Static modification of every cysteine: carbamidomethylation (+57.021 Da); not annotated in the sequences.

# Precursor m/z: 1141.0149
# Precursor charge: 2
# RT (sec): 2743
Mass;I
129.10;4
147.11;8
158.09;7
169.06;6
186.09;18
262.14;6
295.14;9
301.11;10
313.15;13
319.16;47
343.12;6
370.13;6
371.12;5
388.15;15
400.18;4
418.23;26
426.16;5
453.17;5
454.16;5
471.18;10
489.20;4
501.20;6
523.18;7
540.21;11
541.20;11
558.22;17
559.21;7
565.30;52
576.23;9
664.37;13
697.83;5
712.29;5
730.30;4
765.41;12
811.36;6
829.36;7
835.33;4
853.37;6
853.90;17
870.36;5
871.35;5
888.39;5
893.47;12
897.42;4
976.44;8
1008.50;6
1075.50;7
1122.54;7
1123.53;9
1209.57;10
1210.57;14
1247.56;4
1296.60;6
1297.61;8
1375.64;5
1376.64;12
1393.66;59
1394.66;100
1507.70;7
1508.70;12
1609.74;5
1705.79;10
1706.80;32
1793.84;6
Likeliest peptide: NADSTSPTNPSSNDQTVFVGDK (prob. 0.99)
Mods: none; Intensity explained: 75%; Bonds covered: 19 of 21; Protein: Transmembrane protein (KIW84_060497, A0A9D4W0B2); Residues: 55-76; Protein's organism: Pisum sativum
Marked peaks:
y1 147.11
y2 262.14
y3 319.16
y4 418.23
y5 565.30
y6 664.37
y7 765.41
y8 893.47
y9 1008.50
y10 1122.54
y11 1209.57
y12 1296.60
y13 1393.66
y14 1507.70
y16 1705.79
b2 186.09
b3 301.11
b4 388.15
b5 489.20
b6 576.23
y1-H2O 129.10
y13-H2O 1375.64
y13-NH3 1376.64
b2-NH3 169.06
b4-H2O 370.13
b4-NH3 371.12
b5-H2O 471.18
b6-H2O 558.22
b9-H2O 870.36
b9-NH3 871.35
a2 158.09
int. PTN-H2O 295.14
int. PTN 313.15
int. SPTN 400.18
int. PSSND 501.20
y11 isotope 1210.57
y12 isotope 1297.61
y13 isotope 1394.66
y14 isotope 1508.70

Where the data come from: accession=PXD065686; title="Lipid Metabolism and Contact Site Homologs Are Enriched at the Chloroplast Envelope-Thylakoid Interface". Derived from Lathyrus oleraceus. The study asks how lipids move from the chloroplast envelope to the thylakoid membrane, testing for direct membrane contacts. Pea chloroplast membranes were split into inner envelope and thylakoid fractions and then separated on continuous sucrose gradients. Serial gradient fractions were profiled by proteomics to find proteins enriched in an intermediate-density membrane population. Sample conditions: material: chloroplast membrane fraction; extract: sucrose gradient membrane fraction, in-gel tryptic digest. The proteins were cleaved with trypsin. Which instrument? Orbitrap Eclipse.